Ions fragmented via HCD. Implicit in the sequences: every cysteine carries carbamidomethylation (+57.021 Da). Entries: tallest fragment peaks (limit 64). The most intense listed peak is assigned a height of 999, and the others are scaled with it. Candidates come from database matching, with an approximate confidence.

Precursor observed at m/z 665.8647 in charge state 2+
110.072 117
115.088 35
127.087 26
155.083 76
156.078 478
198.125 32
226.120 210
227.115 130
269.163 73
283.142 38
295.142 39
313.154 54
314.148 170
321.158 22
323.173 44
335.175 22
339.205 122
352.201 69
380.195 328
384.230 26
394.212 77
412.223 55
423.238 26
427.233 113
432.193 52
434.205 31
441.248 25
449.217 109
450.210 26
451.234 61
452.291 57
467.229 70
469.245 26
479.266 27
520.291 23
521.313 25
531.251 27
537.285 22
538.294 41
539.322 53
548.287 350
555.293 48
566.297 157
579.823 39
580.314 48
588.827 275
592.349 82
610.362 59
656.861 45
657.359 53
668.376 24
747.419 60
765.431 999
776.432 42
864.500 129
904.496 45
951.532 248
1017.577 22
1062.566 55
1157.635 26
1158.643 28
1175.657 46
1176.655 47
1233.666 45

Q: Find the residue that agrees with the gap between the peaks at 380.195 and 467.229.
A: The gap comes to 87.034. The residue that fits is serine (S), residue mass 87.032.

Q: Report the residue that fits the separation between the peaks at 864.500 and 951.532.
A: The gap is 87.032, which matches serine (S), residue mass 87.032.

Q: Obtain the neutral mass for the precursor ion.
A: Computed: 1329.715 Da. Method: (m/z − 1.00728) × 2.

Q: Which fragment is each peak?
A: [(156.078, "y1"), (227.115, "y2"), (314.148, "y3"), (427.233, "y4"), (555.293, "y5"), (668.376, "y6"), (765.431, "y7"), (864.500, "y8"), (951.532, "y9"), (1176.655, "y11"), (588.827, "y11^2"), (1233.666, "y12"), (155.083, "b2"), (380.195, "b4"), (467.229, "b5"), (566.297, "b6"), (776.432, "b8"), (904.496, "b9"), (1017.577, "b10"), (1175.657, "b12"), (537.285, "y5-18"), (747.419, "y7-18"), (1062.566, "y10-17"), (1158.643, "y11-18"), (579.823, "y11-18^2"), (580.314, "y11-17^2"), (449.217, "b5-18"), (548.287, "b6-18"), (1157.635, "b12-18"), (127.087, "a2"), (352.201, "a4"), (656.861, "p-18^2"), (198.125, "internal PQ-28"), (226.120, "internal PQ"), (283.142, "internal GPQ"), (295.142, "internal PQS-18"), (313.154, "internal PQS"), (339.205, "internal PLQ"), (412.223, "internal PQSV"), (452.291, "internal PLQL"), (539.322, "internal PLQLS"), (610.362, "internal PLQLSA"), (110.072, "immonium H"), (657.359, "p-18^2 M+1")]

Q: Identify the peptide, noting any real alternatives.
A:
1) PGPQSVPLQLSAH | near certain

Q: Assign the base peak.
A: m/z 765.431 is due to y7, that is, the last 7 residues (PLQLSAH), charge 1+.